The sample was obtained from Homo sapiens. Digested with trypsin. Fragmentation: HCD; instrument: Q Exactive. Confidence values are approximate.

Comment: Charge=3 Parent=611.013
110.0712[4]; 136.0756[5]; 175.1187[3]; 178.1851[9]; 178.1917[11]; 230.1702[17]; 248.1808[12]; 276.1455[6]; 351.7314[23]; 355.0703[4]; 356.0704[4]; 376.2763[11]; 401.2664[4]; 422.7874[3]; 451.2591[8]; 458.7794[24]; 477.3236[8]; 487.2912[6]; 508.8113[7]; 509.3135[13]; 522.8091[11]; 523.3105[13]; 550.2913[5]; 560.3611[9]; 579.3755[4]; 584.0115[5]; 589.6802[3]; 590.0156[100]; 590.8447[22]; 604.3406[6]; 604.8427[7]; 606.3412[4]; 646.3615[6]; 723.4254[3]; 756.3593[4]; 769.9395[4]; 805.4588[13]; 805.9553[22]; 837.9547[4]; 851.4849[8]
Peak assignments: 136.0756 [Y immonium]; 230.1702 [cleaved tag]; 351.7314 [b2²⁺]; 376.2763 [y1]; 401.2664 [b3²⁺]; 458.7794 [b4²⁺]; 477.3236 [y2]; 487.2912 [b5²⁺]; 522.8091 [b6²⁺]; 523.3105 [b6²⁺ isotope]; 560.3611 [y3-CH4SO]; 589.6802 [precursor-CH4SO³⁺]; 604.3406 [b7²⁺]; 604.8427 [b7²⁺ isotope]; 723.4254 [y4-CH4SO]; 851.4849 [y6-CH4SO]
Shortlist:
1. (+229.16)-K(+229.16)DVDGAYM(+15.99)TK(+229.16) | 99%
Formula: C72[13C]12H138N15[15N]3O24S
Calculated monoisotopic mass: 1830.0166 Da
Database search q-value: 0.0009
Protein: Keratin, type II cytoskeletal 1 (KRT1, P04264)
Residues: 289-298
Stretches of unproven order: K1-D2